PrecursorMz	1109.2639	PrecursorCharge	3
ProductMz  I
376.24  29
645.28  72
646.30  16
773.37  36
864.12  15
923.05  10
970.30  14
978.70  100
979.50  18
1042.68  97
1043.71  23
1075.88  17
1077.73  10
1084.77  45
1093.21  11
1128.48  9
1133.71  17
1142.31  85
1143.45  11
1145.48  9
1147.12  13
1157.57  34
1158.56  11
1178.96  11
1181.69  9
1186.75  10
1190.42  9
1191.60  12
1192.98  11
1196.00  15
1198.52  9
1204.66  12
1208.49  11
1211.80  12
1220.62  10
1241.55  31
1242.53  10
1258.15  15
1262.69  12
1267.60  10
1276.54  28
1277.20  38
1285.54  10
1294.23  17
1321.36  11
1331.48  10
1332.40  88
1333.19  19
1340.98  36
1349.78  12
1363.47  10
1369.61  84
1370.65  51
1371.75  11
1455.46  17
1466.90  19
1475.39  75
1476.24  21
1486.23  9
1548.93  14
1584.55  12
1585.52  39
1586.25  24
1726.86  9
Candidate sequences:
1) (tmt)-SVNDQPSGNLPFLK(tmt)PDDIQYFDK(tmt) isolated at M+1 | good
Intensity explained: 59%; Backbone bonds with an ion: 12 of 22; Protein: Splicing factor 3B subunit 1 (SF3B1, O75533); Protein positions: 455-477; Stretches of unproven order: S1-V2, N3-D4, P6-N9, P11-L13, P15-D16, Y20-D22
Fragment annotation:
376.24 → y(1)
645.28 → b(4)
646.30 → b(4) iso1
773.37 → b(5)
864.12 → y(10)^2
978.70 → b(14)^2
1042.68 → y(13)^2 or y(6)
1084.77 → b(16)^2
1128.48 → b(9)
1142.31 → b(17)^2
1147.12 → y(15)-H2O^2
1157.57 → y(7)
1158.56 → y(7) iso1
1198.52 → b(18)^2
1241.55 → b(10)
1242.53 → b(10) iso1
1262.69 → b(19)^2
1276.54 → y(18)^2
1340.98 → y(19)^2
1369.61 → y(9)
1370.65 → y(9) iso1
1455.46 → y(21)^2
1475.39 → b(22)^2
1726.86 → y(10)

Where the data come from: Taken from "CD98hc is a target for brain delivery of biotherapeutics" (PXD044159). The sample comes from Homo sapiens. For digestion, trypsin was used. The fragmentation method was CID, and the measurements were made on Orbitrap Fusion. MS2 resolution: low (0.5 m/z tolerance).